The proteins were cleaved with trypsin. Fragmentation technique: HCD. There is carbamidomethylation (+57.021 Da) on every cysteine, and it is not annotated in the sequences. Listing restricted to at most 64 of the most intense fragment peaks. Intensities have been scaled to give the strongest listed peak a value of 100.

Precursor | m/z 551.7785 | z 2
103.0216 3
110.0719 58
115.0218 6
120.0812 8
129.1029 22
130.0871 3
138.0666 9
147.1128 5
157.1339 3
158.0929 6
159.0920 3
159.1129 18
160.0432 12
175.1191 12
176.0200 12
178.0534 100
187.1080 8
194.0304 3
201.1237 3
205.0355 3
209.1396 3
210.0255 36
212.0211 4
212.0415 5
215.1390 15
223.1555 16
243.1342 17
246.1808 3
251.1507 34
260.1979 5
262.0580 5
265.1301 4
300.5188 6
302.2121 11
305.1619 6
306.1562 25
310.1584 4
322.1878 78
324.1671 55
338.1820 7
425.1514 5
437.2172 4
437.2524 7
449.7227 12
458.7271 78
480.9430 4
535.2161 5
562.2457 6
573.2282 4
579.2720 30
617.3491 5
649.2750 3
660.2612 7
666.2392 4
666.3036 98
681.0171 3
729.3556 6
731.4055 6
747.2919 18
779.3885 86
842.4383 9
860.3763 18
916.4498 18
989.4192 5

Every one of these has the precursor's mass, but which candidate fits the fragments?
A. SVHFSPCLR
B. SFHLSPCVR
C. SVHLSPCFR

C fits best.

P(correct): 99%
Annotation:
175.1191 y1
322.1878 y2
579.2720 y4
666.3036 y5
779.3885 y6
916.4498 y7
458.7271 y7²⁺
187.1080 b2
324.1671 b3
437.2524 b4
158.0929 y1-NH3
305.1619 y2-NH3
562.2457 y4-NH3
649.2750 y5-NH3
449.7227 y7-H2O²⁺
306.1562 b3-H2O
159.1129 a2
201.1237 internal-LS
223.1555 internal-HL-CO
251.1507 internal-HL
338.1820 internal-HLS
110.0719 immonium H
120.0812 immonium F